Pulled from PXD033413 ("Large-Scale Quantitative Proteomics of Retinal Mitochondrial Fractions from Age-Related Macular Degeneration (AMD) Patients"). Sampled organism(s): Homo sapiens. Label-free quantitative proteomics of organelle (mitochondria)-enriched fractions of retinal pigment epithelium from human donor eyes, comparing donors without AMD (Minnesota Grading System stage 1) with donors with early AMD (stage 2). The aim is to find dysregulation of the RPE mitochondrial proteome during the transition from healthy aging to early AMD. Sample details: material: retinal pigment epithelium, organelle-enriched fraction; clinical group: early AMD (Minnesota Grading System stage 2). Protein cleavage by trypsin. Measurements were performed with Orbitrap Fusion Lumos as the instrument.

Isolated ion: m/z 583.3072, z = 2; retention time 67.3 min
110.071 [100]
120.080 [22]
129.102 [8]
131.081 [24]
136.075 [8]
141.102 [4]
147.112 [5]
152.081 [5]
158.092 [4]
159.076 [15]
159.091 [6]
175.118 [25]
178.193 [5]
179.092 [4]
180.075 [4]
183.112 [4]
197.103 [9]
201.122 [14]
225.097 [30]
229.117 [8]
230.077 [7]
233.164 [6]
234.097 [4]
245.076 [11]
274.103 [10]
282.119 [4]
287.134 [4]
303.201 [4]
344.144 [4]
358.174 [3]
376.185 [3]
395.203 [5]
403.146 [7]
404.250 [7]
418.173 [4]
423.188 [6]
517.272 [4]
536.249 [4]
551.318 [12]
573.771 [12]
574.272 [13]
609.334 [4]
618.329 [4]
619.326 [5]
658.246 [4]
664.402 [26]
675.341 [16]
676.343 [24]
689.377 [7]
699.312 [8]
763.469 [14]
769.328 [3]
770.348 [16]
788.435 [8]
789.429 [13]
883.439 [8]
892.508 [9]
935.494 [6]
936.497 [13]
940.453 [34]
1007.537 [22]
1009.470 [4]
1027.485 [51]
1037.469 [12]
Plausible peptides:
#1 SADEVLFTGVK (0.99)
PTMs: none; Formula: C52H84N12O18; Share of listed intensity explained: 25%; Bonds covered: 8 of 10; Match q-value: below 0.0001; Residues whose order the peaks leave open: S1-A2, G9-V10
Matched peaks:
- y1+, 147.112
- y3+, 303.201
- y4+, 404.250
- y5+, 551.318
- y6+, 664.402
- y7+, 763.469
- y8+, 892.508
- y9+, 1007.537
- b2+, 159.076
- b3+, 274.103
- b4+, 403.146
- y1-H2O+, 129.102
- a2+, 131.081
- internal DEV, 344.144
- immonium F, 120.080
Apparently also in the isolation window: EVFLGTLNDR, 2+, precursor 582.31. Ions: y1+ 175.118, b2+ 229.117, b3+ 376.185, y4+ 517.272, y6+ 675.341, y8+ 935.494